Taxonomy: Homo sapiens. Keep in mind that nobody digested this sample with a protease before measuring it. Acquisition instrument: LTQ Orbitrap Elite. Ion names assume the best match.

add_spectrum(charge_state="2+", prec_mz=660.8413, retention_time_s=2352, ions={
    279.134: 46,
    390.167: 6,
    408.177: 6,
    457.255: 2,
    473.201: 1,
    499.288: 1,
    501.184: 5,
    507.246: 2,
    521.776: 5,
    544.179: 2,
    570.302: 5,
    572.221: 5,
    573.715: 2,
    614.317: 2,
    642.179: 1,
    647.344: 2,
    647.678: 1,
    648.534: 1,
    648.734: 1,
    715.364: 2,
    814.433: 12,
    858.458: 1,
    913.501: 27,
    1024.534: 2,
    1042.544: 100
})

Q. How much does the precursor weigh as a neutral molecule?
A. 1319.668 Da, found by subtracting 1.00728 from the m/z and multiplying the difference by 2.

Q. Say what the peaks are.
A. b_10 = 1042.544 | y_2 = 279.134 | b_9 = 913.501 | b_8 = 814.433 | y_3 = 408.177 | y_3-H2O = 390.167 | b_10 2+ = 521.776 | b_11 2+ = 570.302 | y_4 = 507.246 | b_7 = 715.364 | b_9 2+ = 457.255 | b_10-H2O = 1024.534 | b_6 = 614.317 | b_5 = 499.288

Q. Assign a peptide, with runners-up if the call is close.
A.
1. SPKVSDTVVEPY: 0.99

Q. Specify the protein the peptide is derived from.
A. Tubulin beta-3 chain (TUBB3, Q13509), residues 172 to 183; the same sequence is also encoded elsewhere (other genes: 9).

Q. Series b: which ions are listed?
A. b5, b6, b7, b8, b9, b10 and b11.

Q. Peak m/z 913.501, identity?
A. The peak at m/z 913.501 is the ion b_9, which here means the first 9 residues (SPKVSDTVV), charge 1+.

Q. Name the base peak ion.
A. What appears at m/z 1042.544 is b_10, namely the first 10 residues (SPKVSDTVVE), charge 1+.